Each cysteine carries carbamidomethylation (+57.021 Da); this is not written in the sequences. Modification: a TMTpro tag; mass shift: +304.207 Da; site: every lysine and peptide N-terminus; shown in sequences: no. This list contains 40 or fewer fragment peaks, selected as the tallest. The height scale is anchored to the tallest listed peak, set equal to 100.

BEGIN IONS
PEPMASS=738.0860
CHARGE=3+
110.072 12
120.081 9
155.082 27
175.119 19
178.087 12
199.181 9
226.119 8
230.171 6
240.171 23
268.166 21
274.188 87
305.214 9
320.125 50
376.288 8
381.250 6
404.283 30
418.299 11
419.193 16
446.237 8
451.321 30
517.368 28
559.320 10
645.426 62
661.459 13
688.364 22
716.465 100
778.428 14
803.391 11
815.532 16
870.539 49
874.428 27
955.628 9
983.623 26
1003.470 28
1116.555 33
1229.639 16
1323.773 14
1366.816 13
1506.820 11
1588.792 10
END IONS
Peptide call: VIQAPGIIIEADEIGDVR - 99%
Molecular formula: C92[13C]7H167N23[15N]2O31
Calculated mass: 2211.2435 Da
Precursor mass error: -3.3 ppm
Intensity explained: 71%
Organism: Homo sapiens
Labelled peaks: 155.082 [internal PG], 175.119 [y1], 226.119 [internal APG], 268.166 [internal PGI], 274.188 [y2], 305.214 [cleaved tag], 376.288 [a1], 381.250 [internal PGII], 404.283 [b1], 446.237 [y4], 517.368 [b2], 559.320 [y5], 645.426 [b3], 688.364 [y6], 716.465 [b4], 803.391 [y7], 870.539 [b6], 874.428 [y8], 955.628 [a7], 983.623 [b7], 1003.470 [y9], 1116.555 [y10], 1229.639 [y11]

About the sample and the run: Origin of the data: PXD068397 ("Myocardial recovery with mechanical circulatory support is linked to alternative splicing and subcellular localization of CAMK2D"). The sample analysed here came from Homo sapiens. Digestion: trypsin. The experiment used Q Exactive HF-X as its mass spectrometer. Note that fragments of known charge are reported as if singly charged.